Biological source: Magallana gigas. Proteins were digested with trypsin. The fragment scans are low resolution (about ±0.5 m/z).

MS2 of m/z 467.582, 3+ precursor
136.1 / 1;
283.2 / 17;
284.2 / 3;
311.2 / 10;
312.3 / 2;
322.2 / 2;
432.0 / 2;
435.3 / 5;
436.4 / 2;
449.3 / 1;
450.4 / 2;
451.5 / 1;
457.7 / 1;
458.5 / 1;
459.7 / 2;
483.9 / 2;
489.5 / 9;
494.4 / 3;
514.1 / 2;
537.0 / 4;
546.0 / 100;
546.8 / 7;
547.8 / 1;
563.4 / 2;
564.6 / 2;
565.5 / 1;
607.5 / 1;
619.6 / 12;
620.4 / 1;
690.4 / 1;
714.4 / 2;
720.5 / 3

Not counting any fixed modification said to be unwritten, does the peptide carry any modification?
The answer is no.

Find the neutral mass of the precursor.
The calculation (m/z − 1.00728) × 3 returns 1399.724 Da.

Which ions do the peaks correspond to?
a2 at 283.2, b2 at 311.2, y3 at 435.3, y3 M+1 at 436.4, y8++ at 489.5, y9-H2O++ at 537.0, y9++ at 546.0, y10++ at 619.6

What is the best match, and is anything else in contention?
* YFIDRDGVLFR, 99%

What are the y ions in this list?
y3, y8, y9 and y10.

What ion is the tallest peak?
Assignment for m/z 546.0: y9++, i.e. the last 9 residues (IDRDGVLFR), charge 2+.

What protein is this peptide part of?
BTB/POZ domain-containing protein KCTD16 (CGI_10024288, K1QJV9), residues 56 to 66 (other genes whose proteins hold it: 2).

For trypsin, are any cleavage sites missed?
Uncut after R5; total 1.